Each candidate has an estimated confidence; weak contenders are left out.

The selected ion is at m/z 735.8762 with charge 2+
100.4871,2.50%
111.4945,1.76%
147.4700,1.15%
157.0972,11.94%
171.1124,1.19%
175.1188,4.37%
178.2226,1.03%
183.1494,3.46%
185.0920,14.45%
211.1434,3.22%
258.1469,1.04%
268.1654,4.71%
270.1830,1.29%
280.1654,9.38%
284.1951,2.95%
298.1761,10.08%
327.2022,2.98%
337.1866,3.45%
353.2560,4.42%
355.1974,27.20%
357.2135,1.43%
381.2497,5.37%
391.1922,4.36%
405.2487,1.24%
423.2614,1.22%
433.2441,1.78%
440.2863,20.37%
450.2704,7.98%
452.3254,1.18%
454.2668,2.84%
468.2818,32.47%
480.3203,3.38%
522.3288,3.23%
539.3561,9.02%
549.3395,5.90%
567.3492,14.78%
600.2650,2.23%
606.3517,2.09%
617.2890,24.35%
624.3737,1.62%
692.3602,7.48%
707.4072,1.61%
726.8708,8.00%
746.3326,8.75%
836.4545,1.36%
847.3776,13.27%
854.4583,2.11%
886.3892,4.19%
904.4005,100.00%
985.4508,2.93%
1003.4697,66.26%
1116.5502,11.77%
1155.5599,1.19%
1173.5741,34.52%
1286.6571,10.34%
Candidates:
- SPLGLVGTEPESER [99%]
Mods: none
Formula: C62H103N17O24
Explained intensity: 95%
Bonds covered: 11 of 13
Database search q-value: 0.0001
Neutral mass: 1469.738 Da
Fragment assignments: 157.0972 = a2; 171.1124 = internal LG; 175.1188 = y1; 183.1494 = internal PL-28; 185.0920 = b2; 211.1434 = internal PL; 258.1469 = internal VGT; 268.1654 = internal PLG; 270.1830 = a3; 280.1654 = b3-18; 284.1951 = internal LGL; 298.1761 = b3; 327.2022 = a4; 337.1866 = b4-18; 355.1974 = b4; 381.2497 = internal PLGL; 391.1922 = y3; 440.2863 = a5; 450.2704 = b5-18; 468.2818 = b5; 480.3203 = internal PLGLV; 539.3561 = a6; 549.3395 = b6-18; 567.3492 = b6; 600.2650 = y5-17; 617.2890 = y5; 624.3737 = b7; 692.3602 = y13^2; 707.4072 = b8-18; 726.8708 = prec-18^2; 746.3326 = y6; 836.4545 = b9-18; 847.3776 = y7; 854.4583 = b9; 886.3892 = y8-18; 904.4005 = y8; 985.4508 = y9-18; 1003.4697 = y9; 1116.5502 = y10; 1155.5599 = y11-18; 1173.5741 = y11; 1286.6571 = y12

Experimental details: Instrument and fragmentation method: Orbitrap Fusion ETD, HCD. The peptides are synthetic standards.